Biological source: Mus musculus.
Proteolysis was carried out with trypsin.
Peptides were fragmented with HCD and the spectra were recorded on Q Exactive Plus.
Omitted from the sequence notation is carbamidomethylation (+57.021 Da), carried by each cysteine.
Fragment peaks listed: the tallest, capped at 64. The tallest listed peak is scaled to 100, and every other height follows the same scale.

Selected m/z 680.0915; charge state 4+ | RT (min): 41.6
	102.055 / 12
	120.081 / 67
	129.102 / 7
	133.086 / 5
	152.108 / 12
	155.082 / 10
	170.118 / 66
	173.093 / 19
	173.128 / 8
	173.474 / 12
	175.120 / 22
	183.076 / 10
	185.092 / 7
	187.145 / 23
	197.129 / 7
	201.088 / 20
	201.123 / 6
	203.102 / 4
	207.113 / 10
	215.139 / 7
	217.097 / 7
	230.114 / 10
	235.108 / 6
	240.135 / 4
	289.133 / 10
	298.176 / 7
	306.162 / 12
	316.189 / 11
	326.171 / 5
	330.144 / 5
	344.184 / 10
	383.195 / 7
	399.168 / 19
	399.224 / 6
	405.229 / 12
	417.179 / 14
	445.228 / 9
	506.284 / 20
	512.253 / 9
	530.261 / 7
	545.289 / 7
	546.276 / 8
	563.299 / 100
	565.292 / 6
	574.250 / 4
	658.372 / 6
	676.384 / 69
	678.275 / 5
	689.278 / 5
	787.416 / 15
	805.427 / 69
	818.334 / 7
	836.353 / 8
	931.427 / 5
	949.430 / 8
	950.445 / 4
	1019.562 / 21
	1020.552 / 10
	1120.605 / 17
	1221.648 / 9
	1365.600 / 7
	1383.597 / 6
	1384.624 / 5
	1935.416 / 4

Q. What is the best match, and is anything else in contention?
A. EAFSLFDKDGDGTITTK[+86.0368]ELGTVMR (good)

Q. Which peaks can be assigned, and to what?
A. a1 = 102.055, immonium F = 120.081, a2 = 173.093, internal-SL-28 = 173.128, y1 = 175.120, b2-18 = 183.076, internal-TT-18 = 185.092, internal-TI-28 = 187.145, internal-TI-18 = 197.129, b2 = 201.088, internal-SL = 201.123, internal-TT = 203.102, internal-FS-28 = 207.113, internal-TI = 215.139, internal-FS-18 = 217.097, internal-FS = 235.108, y2-17 = 289.133, internal-TK[+86.0368]-18 = 298.176, y2 = 306.162, internal-TK[+86.0368] = 316.189, internal-K[+86.0368]E-18 = 326.171, b3-18 = 330.144, internal-K[+86.0368]E = 344.184, y3 = 405.229, b4-18 = 417.179, internal-TK[+86.0368]E = 445.228, y4 = 506.284, b5-18 = 530.261, y5-18 = 545.289, y5-17 = 546.276, y5 = 563.299, y6-18 = 658.372, y6 = 676.384, y7-18 = 787.416, y7 = 805.427, y8 = 1019.562, y9 = 1120.605, y10 = 1221.648, b13-18 = 1365.600

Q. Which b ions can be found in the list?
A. b2.

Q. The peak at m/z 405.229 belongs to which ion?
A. m/z: 405.229 | Ion: y3 | Description: the last 3 residues (VMR), charge 1+

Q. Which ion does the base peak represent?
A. The peak at m/z 563.299 is assigned to y5, which represents the last 5 residues (GTVMR), charge 1+.

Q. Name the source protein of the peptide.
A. Calmodulin-1 (Calm1, P0DP26), residues 15 to 38 (other genes whose proteins hold it: 1).